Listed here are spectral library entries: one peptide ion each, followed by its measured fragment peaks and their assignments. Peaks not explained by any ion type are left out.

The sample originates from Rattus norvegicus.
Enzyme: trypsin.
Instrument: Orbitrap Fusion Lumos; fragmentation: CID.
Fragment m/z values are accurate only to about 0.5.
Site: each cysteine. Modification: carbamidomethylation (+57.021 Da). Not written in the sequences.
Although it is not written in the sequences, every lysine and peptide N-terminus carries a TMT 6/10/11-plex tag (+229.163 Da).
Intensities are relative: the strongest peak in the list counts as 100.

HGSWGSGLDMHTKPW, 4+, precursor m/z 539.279
302.2 39 y2
349.2 17 b4(2+)
449.4 14 y5(2+) or b7(2+)
459.7 13 b11-18(3+)
511.3 31 b3
514.9 93 y6(2+)
555.0 33 b9-18(2+)
572.4 16 y7(2+)
618.5 88 b13(3+)
628.9 19 y8(2+)
657.5 32 y9(2+)
701.0 39 y10(2+)
729.6 100 y11(2+)
822.6 18 y12(2+)
Confidence in the match: very high

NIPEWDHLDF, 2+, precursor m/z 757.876
376.2 10 y3-18
457.2 13 b2
561.3 89 b7(2+)
617.8 49 b8(2+)
666.4 9 b4-17
675.3 100 b9(2+)
683.4 26 b4
748.8 44 precursor-18(2+)
869.4 11 b5
984.6 50 b6
1058.5 14 y8
1121.6 11 b7
Confidence in the match: very high

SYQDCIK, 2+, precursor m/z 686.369
317.2 8 b1
376.3 26 y1
452.3 3 a2
480.2 9 b2
489.3 8 y2
608.3 14 b3
649.4 100 y3
650.3 6 y3+i
677.5 44 precursor-18(2+)
723.3 93 b4
724.4 5 b4+i
764.4 16 y4
875.4 4 y5-17
883.4 13 b5
892.4 10 y5
968.4 7 a6
996.5 19 b6
1055.5 21 y6
Confidence in the match: very high